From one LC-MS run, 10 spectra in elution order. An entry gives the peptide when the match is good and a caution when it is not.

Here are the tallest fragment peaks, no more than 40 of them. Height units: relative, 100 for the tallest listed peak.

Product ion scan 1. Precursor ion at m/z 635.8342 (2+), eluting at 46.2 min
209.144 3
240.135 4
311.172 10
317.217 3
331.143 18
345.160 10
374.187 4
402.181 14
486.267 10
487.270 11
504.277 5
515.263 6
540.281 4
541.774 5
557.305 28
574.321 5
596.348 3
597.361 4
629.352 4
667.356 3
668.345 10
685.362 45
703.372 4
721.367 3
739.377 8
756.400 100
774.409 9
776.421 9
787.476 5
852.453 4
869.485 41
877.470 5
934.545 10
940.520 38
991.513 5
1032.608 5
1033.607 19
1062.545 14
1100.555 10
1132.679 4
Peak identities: nothing assigned
Potential peptides: unassigned

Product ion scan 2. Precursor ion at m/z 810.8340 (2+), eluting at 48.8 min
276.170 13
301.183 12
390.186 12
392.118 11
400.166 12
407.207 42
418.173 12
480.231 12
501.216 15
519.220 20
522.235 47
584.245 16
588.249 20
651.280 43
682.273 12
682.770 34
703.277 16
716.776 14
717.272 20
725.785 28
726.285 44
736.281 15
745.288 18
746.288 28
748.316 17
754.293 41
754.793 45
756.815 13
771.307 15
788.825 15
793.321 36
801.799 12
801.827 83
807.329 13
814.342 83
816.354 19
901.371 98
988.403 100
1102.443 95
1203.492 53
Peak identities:
m/z 276.170: y2+
m/z 390.186: y3-NH3+
m/z 400.166: b4-H2O+
m/z 407.207: y3+
m/z 418.173: b4+
m/z 501.216: b5-H2O+
m/z 519.220: b5+
m/z 522.235: y4+
m/z 651.280: y5+
m/z 682.273: y11++
m/z 703.277: b7-NH3+
m/z 716.776: y12-H2O++
m/z 717.272: y12-NH3++
m/z 725.785: y12++
m/z 726.285: y12++ isotope
m/z 745.288: y13-H2O++
m/z 754.293: y13++
m/z 754.793: y13++ isotope
m/z 801.827: precursor-H2O++
m/z 807.329: b8+
m/z 814.342: y6+
m/z 901.371: y7+
m/z 988.403: y8+
m/z 1102.443: y9+
m/z 1203.492: y10+
Potential peptides: {"IGSC[+57.0215]TNSSYEDMTR": "firm"}
Stretches of unproven order: T13-R14

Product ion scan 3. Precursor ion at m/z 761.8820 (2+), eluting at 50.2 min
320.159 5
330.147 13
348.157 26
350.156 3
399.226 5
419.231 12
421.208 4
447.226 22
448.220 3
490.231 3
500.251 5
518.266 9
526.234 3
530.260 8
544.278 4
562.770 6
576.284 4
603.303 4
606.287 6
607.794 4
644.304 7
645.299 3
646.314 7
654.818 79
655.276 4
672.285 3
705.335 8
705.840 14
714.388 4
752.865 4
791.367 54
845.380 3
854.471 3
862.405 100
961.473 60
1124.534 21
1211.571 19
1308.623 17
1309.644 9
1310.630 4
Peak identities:
m/z 330.147: internal PSY-H2O
m/z 348.157: internal PSY
m/z 399.226: b4+
m/z 421.208: internal SYVA
m/z 447.226: internal PSYV
m/z 490.231: y4+
m/z 544.278: b5-H2O+
m/z 562.770: y10++
m/z 606.287: y11++
m/z 644.304: y6+
m/z 654.818: y12++
m/z 705.335: y13++
m/z 705.840: y13++ isotope
m/z 714.388: b7-H2O+
m/z 752.865: precursor-H2O++
m/z 791.367: y7+
m/z 845.380: y8-NH3+
m/z 862.405: y8+
m/z 961.473: y9+
m/z 1124.534: y10+
m/z 1211.571: y11+
m/z 1308.623: y12+
Potential peptides: {"ITPSYVAFT[-18.0106]AEGER": "fair", "ITPSYVAFTAE[-18.0106]GER": "speculative", "ITPSYVAFTAEGE[-18.0106]R": "speculative"}

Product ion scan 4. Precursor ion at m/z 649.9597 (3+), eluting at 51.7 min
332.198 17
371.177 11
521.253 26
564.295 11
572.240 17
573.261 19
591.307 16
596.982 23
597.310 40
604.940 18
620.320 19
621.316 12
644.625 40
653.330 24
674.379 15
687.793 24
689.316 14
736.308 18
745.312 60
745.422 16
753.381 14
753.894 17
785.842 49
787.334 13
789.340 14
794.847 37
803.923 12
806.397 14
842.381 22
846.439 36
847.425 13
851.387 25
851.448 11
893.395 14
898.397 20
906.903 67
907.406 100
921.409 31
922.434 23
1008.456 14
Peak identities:
m/z 332.198: a3+
m/z 521.253: y4+
m/z 573.261: y9++
m/z 620.320: y5+
m/z 687.793: y11++
m/z 689.316: b6+
m/z 736.308: y12-H2O++
m/z 745.312: y12++
m/z 785.842: y13-H2O++
m/z 794.847: y13++
m/z 806.397: y6+
m/z 842.381: y14-H2O++
m/z 851.387: y14++
m/z 1008.456: y8+
Potential peptides: {"YT[-18.0106]IVDDNHSDWVSC[+57.0215]VR": "fair", "YTIVD[-18.0106]DNHSDWVSC[+57.0215]VR": "speculative"}

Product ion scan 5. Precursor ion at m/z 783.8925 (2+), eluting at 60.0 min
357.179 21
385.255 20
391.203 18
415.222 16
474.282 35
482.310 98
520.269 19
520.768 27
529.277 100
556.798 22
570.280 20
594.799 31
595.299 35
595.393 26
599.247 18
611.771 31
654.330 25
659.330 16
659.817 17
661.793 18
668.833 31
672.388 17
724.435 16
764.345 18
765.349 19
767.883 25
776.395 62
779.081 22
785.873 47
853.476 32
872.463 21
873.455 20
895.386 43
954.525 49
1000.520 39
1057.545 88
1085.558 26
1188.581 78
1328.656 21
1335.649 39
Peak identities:
m/z 474.282: b4+
m/z 520.269: b10-H2O++
m/z 520.768: b10-NH3++
m/z 529.277: b10++
m/z 594.799: b11++
m/z 595.299: b11++ isotope
m/z 659.330: b12-H2O++
m/z 659.817: b12-NH3++
m/z 872.463: b8+
m/z 1000.520: b9+
m/z 1057.545: b10+
m/z 1188.581: b11+
m/z 1335.649: b12+
Potential peptides: {"GFLRPETAQGMFVN": "good"}
Stretches of unproven order: G1-R4, P5-A8, V13-N14

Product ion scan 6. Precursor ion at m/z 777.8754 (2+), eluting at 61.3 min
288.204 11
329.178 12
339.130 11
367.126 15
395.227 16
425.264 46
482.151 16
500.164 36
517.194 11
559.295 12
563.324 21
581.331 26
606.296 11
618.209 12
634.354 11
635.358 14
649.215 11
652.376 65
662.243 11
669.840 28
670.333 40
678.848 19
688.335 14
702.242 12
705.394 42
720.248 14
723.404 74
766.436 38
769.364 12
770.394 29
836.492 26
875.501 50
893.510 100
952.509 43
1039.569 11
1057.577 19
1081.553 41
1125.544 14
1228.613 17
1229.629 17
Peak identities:
m/z 395.227: y3+
m/z 482.151: b5-NH3+
m/z 563.324: y5-H2O+
m/z 581.331: y5+
m/z 634.354: y6-H2O+
m/z 652.376: y6+
m/z 662.243: b6+
m/z 702.242: b7-NH3+
m/z 705.394: y7-H2O+
m/z 723.404: y7+
m/z 769.364: precursor-NH3++
m/z 836.492: y8+
m/z 875.501: y9-H2O+
m/z 893.510: y9+
Potential peptides: {"AND[-18.0106]SEYGLAASVFTK": "speculative", "ANDS[-18.0106]EYGLAASVFTK": "speculative", "ANDSE[-18.0106]YGLAASVFTK": "speculative"}

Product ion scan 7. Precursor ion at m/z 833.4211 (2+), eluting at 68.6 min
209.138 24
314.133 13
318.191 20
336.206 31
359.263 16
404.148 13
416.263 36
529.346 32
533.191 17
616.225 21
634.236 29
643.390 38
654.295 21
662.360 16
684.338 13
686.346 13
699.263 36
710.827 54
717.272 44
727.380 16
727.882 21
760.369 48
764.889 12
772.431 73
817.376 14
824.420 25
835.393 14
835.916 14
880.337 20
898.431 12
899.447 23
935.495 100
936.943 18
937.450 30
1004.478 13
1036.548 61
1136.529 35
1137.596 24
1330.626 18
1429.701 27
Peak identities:
m/z 209.138: a2+
m/z 318.191: b3-H2O+
m/z 336.206: b3+
m/z 359.263: y3+
m/z 654.295: b12++
m/z 662.360: y6+
m/z 710.827: b13++
m/z 760.369: b14++
m/z 764.889: y14++
m/z 824.420: precursor-H2O++
m/z 898.431: y8+
m/z 1004.478: b9+
m/z 1330.626: y12+
m/z 1429.701: y13+
Potential peptides: {"HVVFGEVVDGMDIVK + a sodium ion in place of a proton (+21.982 Da) (site open)": "tentative", "HVVFGEVVDGMDLVK and a sodium ion in place of a proton (+21.982 Da), position not fixed by the fragments": "tentative"}

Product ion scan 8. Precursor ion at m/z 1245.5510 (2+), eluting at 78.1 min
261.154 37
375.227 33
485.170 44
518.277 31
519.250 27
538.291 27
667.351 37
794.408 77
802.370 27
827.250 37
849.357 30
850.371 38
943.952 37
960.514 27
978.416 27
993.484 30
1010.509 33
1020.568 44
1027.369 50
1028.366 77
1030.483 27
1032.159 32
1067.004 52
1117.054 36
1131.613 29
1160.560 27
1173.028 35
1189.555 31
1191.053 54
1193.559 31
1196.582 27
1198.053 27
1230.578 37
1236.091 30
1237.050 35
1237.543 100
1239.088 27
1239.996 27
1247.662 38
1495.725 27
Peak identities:
m/z 375.227: y3+
m/z 538.291: y4+
m/z 794.408: y6+
m/z 827.250: b7+
m/z 1020.568: y8+
m/z 1027.369: b9+
m/z 1067.004: y18++
m/z 1237.050: precursor-NH3++
m/z 1237.543: precursor-NH3++ isotope
Potential peptides: {"C[+39.9949]VDDGHC[+57.0215]SLEQADLIQQYVEK": "tentative"}

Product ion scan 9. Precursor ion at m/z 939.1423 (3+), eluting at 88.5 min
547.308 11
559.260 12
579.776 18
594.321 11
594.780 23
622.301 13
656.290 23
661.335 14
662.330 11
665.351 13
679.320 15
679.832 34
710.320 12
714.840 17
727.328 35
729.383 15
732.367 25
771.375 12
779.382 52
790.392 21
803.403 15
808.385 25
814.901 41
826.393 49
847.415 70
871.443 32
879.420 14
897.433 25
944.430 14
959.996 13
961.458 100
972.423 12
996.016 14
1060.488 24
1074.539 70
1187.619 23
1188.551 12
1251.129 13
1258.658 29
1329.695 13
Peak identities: nothing assigned
Potential peptides: no reliable match

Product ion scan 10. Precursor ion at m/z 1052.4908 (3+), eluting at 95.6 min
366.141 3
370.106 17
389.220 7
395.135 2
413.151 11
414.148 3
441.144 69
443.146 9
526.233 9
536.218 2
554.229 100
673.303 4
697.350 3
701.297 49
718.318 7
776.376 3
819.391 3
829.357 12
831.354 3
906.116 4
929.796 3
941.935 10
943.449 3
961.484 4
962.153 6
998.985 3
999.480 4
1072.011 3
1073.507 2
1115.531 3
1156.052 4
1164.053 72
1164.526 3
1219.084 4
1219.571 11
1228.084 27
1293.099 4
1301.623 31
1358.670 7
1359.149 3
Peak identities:
m/z 370.106: b3+
m/z 389.220: internal LFQ
m/z 413.151: a4+
m/z 441.144: b4+
m/z 526.233: a5+
m/z 536.218: b5-H2O+
m/z 554.229: b5+
m/z 673.303: a6+
m/z 697.350: y12++
m/z 701.297: b6+
m/z 829.357: b7+
m/z 941.935: y17++
m/z 1072.011: y19++
m/z 1115.531: y20++
m/z 1164.053: y21++
m/z 1219.084: y22-H2O++
m/z 1219.571: y22-NH3++
m/z 1228.084: y22++
m/z 1293.099: y23-NH3++
m/z 1301.623: y23++
Potential peptides: {"C[+39.9949]PEALFQPSFLGMETAGIHETTYNSIMK": "tentative"}

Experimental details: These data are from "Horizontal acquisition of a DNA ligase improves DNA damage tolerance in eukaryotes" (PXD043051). Source species: Adineta vaga. The digestion used trypsin. MS/MS acquired on timsTOF Pro.